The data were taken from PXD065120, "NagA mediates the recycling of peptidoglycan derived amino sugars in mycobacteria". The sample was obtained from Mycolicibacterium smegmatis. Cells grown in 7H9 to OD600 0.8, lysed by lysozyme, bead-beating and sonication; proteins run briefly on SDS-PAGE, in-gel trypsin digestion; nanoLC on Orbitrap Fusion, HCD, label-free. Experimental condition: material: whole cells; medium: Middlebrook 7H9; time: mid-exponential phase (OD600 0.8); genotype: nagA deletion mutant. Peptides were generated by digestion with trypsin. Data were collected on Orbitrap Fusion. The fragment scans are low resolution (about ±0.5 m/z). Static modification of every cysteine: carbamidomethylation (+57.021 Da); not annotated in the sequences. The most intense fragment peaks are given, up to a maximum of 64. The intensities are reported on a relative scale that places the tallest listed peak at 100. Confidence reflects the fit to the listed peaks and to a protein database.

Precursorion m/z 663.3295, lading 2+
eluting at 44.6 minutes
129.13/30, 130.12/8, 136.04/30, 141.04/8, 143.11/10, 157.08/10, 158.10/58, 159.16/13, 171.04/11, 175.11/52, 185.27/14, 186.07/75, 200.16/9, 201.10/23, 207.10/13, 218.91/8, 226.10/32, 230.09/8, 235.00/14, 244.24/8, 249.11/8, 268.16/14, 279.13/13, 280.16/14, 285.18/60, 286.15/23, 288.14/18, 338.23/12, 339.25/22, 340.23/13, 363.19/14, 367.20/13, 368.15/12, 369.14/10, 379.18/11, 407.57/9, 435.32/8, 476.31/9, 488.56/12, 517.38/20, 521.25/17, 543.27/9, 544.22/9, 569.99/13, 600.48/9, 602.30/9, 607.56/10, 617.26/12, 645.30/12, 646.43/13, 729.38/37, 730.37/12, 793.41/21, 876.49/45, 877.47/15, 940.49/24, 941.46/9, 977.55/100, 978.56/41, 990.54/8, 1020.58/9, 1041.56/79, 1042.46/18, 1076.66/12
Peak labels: 1041.56 y9, 186.07 b2, 285.18 b3, 158.10 a2, 175.11 y1, 940.49 y8, 793.41 y7, 517.38 y5, 1042.46 y9 M+1, 288.14 y2, 521.25 y9 2+, 268.16 b3-NH3, 645.30 b6-NH3, 157.08 y1-H2O, 941.46 y8 M+1
Suggested sequence: NAVTFEM[Oxidation]SAALR (confidence 99%)
Chemical formula: C56H92N16O19S
Precursor mass error: -0.1 ppm
Share of listed intensity explained: 38%
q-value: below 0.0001
Source protein: Enoyl-CoA hydratase (MSMEG_4709, A0R1D1)
Measured neutral mass: 1324.644 Da